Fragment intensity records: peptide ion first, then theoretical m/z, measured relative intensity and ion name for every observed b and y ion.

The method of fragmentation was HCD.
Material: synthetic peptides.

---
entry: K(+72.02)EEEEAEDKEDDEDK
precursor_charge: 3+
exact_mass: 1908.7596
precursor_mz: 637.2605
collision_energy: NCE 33
mz: [147.113,262.140,330.166,391.182,439.691,506.209,597.244,621.236,717.294,726.286,750.279,790.808,855.329,878.374,993.401,1193.480,1322.523]
abundance: [53,67,58,37,22,41,38,57,23,46,48,100,70,29,46,30,20]
ann: ["y1","y2","b2","y3","y7^2+","y4","y10^2+","y5","b5","y12^2+","y6","y13^2+","y14^2+","y7","y8","y10","y11"]

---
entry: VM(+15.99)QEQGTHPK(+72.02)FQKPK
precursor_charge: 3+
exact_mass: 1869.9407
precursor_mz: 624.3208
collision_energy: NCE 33
mz: [147.113,244.166,247.111,372.261,375.170,472.782,500.319,541.311,620.346,647.388,684.375,748.896,812.926,847.504,886.443,944.556,1081.615,1239.684]
abundance: [17,100,36,13,8,37,4,12,25,10,22,45,53,5,22,73,12,5]
ann: ["y1","y2","b2","y3","b3","y7^2+","y4","y8^2+","y10^2+","y5","y11^2+","y12^2+","y13^2+","y6","y14^2+","y7","y8","y10"]

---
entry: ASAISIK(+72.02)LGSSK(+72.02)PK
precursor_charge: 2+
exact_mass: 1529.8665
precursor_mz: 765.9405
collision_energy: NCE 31
mz: [147.113,159.076,230.114,244.166,343.198,430.230,444.282,494.787,500.787,531.314,543.314,551.329,594.845,618.346,651.387,675.367,692.888,743.430,788.451,856.514,913.535,988.567,1101.651,1188.683,1301.767,1372.805]
abundance: [22,18,70,66,18,21,24,9,1,18,11,6,3,16,4,100,1,4,70,4,6,93,35,100,5,3]
ann: ["y1","b2","b3","y2","b4","b5","y3","y8^2+","b10^2+","y4","b6","y9^2+","y10^2+","y5","y11^2+","y6","b13^2+","b7","y7","b8","b9","y8","y9","y10","y11","y12"]

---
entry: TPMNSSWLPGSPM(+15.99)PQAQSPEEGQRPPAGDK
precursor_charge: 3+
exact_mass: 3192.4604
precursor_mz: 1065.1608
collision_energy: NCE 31
mz: [147.113,199.108,262.140,319.161,444.191,487.251,527.767,531.223,584.304,592.289,618.255,640.815,684.331,740.405,748.360,783.879,804.334,847.908,868.464,896.435,917.419,925.485,1018.479,1061.995,1071.493,1090.505,1139.032,1158.525,1195.574,1280.623,1288.614,1367.655,1375.646,1402.613,1402.642,1432.667,1495.714,1566.751,1698.761,1791.862,1938.897]
abundance: [7,3,1,1,11,1,2,5,9,3,3,15,11,1,3,1,3,2,1,25,15,3,15,1,1,6,100,1,12,8,6,9,6,1,1,4,2,2,1,1,1]
ann: ["y1","b2","y2","y3","b4","y5","y10^2+","b5","y6","y11^2+","b6","y12^2+","y13^2+","y7","y14^2+","y15^2+","b7","y16^2+","y8","y17^2+","b8","y9","y19^2+","y20^2+","b10","y21^2+","y22^2+","b11","y23^2+","y12","y24^2+","y13","y26^2+","b13","b26^2+","y27^2+","y14","y15","b16","y17","y18"]

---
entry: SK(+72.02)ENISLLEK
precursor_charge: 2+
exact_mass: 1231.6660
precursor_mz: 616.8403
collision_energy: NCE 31
mz: [147.113,276.155,288.155,389.239,417.198,502.324,531.241,573.324,589.356,644.325,702.440,816.483,844.441,945.525,957.525,1145.641]
abundance: [52,28,95,29,30,9,3,11,49,14,23,46,1,100,4,2]
ann: ["y1","y2","b2","y3","b3","y4","b4","y9^2+","y5","b5","y6","y7","b7","y8","b8","y9"]

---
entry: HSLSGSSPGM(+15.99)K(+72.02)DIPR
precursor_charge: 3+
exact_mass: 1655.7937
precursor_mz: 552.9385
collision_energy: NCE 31
mz: [175.119,213.111,225.098,272.172,328.654,338.182,350.703,385.256,405.691,424.221,425.214,452.731,482.236,500.283,501.258,544.774,569.268,588.290,656.300,660.317,700.399,753.353,810.374,847.434,904.456,957.409,1001.508,1157.526,1272.552]
abundance: [27,5,35,68,1,10,5,37,2,11,18,3,18,31,100,8,18,2,42,3,39,1,12,8,22,5,15,1,1]
ann: ["y1","b4^2+","b2","y2","b7^2+","b3","y5^2+","y3","b9^2+","y6^2+","b4","y7^2+","b5","y4","y8^2+","y9^2+","b6","y10^2+","b7","y12^2+","y5","b8","b9","y6","y7","b10","y8","b11","b12"]

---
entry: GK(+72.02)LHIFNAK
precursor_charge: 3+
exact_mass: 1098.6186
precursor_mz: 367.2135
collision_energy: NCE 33
mz: [147.113,218.150,240.134,258.145,332.193,365.206,371.229,421.748,477.264,479.261,508.288,592.345,621.372,729.404,768.440]
abundance: [88,54,7,36,47,91,16,10,11,100,33,70,12,19,6]
ann: ["y1","y2","y4^2+","b2","y3","y6^2+","b3","y7^2+","b8^2+","y4","b4","y5","b5","y6","b6"]

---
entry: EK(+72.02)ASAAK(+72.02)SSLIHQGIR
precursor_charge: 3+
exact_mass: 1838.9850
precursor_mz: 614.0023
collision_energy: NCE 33
mz: [175.119,201.105,288.203,305.675,330.166,345.224,362.217,401.203,473.283,505.791,605.849,610.342,641.367,676.886,720.402,723.426,755.920,836.510,923.542,1010.574,1210.690,1281.727]
abundance: [39,9,6,8,25,20,4,9,28,23,31,69,37,24,39,39,51,18,44,100,17,4]
ann: ["y1","b3^2+","y2","y5^2+","b2","y3","y6^2+","b3","y4","y9^2+","y10^2+","y5","y11^2+","y12^2+","y13^2+","y6","y14^2+","y7","y8","y9","y10","y11"]

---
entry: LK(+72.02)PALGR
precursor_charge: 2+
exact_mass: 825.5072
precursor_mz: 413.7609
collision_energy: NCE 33
mz: [175.119,232.140,314.207,345.224,357.219,411.260,416.262,513.314,713.430]
abundance: [24,2,2,6,100,12,40,2,54]
ann: ["y1","y2","b2","y3","y6^2+","b3","y4","y5","y6"]